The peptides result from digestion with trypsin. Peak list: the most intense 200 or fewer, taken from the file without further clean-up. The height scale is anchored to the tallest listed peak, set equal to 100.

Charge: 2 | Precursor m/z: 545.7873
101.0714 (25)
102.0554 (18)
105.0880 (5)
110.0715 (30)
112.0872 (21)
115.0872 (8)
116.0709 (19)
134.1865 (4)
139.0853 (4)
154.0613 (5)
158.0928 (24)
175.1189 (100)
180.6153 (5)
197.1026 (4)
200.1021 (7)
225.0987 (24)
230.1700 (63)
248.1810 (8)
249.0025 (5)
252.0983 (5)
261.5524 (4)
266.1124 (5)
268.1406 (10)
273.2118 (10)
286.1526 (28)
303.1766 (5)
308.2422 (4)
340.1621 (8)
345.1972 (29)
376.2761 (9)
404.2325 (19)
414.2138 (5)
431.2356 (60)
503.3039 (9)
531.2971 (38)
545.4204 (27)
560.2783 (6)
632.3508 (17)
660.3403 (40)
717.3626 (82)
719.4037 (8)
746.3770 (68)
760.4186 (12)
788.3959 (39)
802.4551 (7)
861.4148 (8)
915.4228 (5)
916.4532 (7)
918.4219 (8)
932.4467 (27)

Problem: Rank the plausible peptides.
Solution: [TMT6plex]-DSVEGAQR (near certain, 99%)

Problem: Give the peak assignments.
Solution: 101.0714 Imm-Q, 102.0554 Imm-E, 112.0872 Imm-R-NH3, 158.0928 y1-NH3, 175.1189 y1, 200.1021 internal AQ, 230.1700 intact tag, 286.1526 y2-NH3, 303.1766 y2, 345.1972 b1, 404.2325 a2, 414.2138 b2-H2O, 431.2356 y4, 503.3039 a3, 531.2971 b3, 560.2783 y5, 660.3403 b4, 717.3626 b5, 746.3770 y7, 788.3959 b6, 916.4532 b7

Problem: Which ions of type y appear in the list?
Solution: y1, y2, y4, y5 and y7.